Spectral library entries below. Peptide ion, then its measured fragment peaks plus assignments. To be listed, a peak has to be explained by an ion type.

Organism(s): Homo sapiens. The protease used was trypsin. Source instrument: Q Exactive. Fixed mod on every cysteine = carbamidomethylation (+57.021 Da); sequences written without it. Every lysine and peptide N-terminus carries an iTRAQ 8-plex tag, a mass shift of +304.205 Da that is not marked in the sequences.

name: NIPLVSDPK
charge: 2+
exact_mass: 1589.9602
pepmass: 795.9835
moz: [183.149, 211.144, 305.209, 391.258, 419.252, 451.315, 504.342, 512.272, 530.360, 532.336, 548.368, 629.390, 742.475, 750.426, 1043.603, 1059.630]
y: [4, 6, 8, 5, 100, 13, 27, 3, 4, 38, 88, 3, 6, 3, 9, 7]
annotation: ["int. IP-CO", "int. IP", "tag ion", "a1+", "b1+", "y1+", "a2+", "int. PLVSD", "y2-H2O+", "b2+", "y2+", "b3+", "b4+", "y4+", "b7+", "y7+"]
Assignment confidence: firm

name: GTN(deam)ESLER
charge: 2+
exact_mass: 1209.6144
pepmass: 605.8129
moz: [112.088, 158.092, 175.119, 287.135, 362.231, 463.278, 504.278, 578.306, 615.310, 633.320, 707.349, 731.325, 748.350, 794.381]
y: [10, 16, 85, 9, 50, 8, 33, 39, 16, 100, 10, 10, 26, 16]
annotation: ["imm R-NH3", "y1-NH3+", "y1+", "y2-NH3+", "b1+", "b2+", "y4+", "b3+", "y5-H2O+", "y5+", "b4+", "y6-NH3+", "y6+", "b5+"]
Assignment confidence: firm

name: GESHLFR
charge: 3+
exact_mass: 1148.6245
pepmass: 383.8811
moz: [102.055, 110.072, 112.088, 157.108, 158.093, 175.119, 197.103, 207.087, 223.156, 225.098, 233.164, 251.149, 261.159, 286.669, 305.161, 322.187, 338.180, 362.230, 418.246, 435.272, 463.279, 491.273, 550.308, 560.294, 572.331, 578.305, 659.360]
y: [10, 100, 4, 2, 10, 37, 5, 3, 6, 10, 7, 8, 3, 10, 7, 22, 3, 30, 3, 38, 11, 18, 6, 8, 8, 9, 4]
annotation: ["imm E", "imm H", "imm R-NH3", "y1-H2O+", "y1-NH3+", "y1+", "int. SH-CO", "int. SH-H2O", "int. HL-CO", "int. SH", "int. LF-CO", "int. HL", "int. LF", "y4++", "y2-NH3+", "y2+", "int. SHL", "b1+", "y3-NH3+", "y3+", "a2+", "b2+", "a3+", "b3-H2O+", "y4+", "b3+", "y5+"]
Assignment confidence: firm

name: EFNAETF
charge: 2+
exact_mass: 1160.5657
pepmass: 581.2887
moz: [102.055, 166.086, 249.124, 267.134, 434.251, 695.363, 766.398, 867.444, 895.443]
y: [16, 92, 12, 37, 100, 89, 41, 8, 36]
annotation: ["imm E", "y1+", "y2-H2O+", "y2+", "b1+", "b3+", "b4+", "a5+", "b5+"]
Assignment confidence: good